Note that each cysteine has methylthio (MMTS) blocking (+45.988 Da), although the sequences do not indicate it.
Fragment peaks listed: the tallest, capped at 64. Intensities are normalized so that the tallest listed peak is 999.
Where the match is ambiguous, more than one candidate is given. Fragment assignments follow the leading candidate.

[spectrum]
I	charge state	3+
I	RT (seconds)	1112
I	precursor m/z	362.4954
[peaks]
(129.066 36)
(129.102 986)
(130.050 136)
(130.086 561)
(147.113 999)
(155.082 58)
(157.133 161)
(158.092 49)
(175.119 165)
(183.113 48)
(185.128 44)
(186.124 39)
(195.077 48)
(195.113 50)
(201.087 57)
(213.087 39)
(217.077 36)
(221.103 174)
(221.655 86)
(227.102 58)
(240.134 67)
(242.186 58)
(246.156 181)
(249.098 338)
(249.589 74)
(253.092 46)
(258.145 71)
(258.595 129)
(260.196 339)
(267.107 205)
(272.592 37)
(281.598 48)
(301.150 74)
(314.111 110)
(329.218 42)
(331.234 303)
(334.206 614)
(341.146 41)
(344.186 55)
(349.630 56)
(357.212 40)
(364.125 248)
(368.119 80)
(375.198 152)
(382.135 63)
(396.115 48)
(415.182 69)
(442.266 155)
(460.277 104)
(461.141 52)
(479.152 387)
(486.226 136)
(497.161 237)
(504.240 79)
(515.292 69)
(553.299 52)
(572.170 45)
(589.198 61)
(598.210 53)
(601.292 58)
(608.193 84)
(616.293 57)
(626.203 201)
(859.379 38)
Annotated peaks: y1 +K = 147.11 | y2 +L = 260.20 | y3 +A = 331.23 | y4 +E = 460.28 | b2 +EH = 267.11 | b3 +D = 382.14 | b4 +D = 497.16 | b5 +E = 626.20 | y1-H2O = 129.10 | y1-NH3 = 130.09 | y2-H2O = 242.19 | y4-H2O = 442.27 | b2-H2O = 249.10 | b3-H2O = 364.13 | b4-H2O = 479.15 | b5-H2O = 608.19 | a5 = 598.21 | int AL-CO = 157.13 | int AL = 185.13 | int EA = 201.09 | int HD = 253.09 | int HDD = 368.12
Best candidate: EHDDEEALK, 99%
Molecular formula: C44H68N12O20
Calculated mass: 1084.4673 Da
Error: -2.7 ppm
Protein match: ABC transporter domain-containing protein (AXG93_2121s1060, A0A176WCN8)
Residues: 40-48
Precursor neutral mass: 1084.464 Da
Order taken from the database: E1-H2

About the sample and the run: The sample analysed here came from Marchantia polymorpha. The digest was prepared with trypsin. Spectra were recorded on Orbitrap Exploris 480 using HCD fragmentation.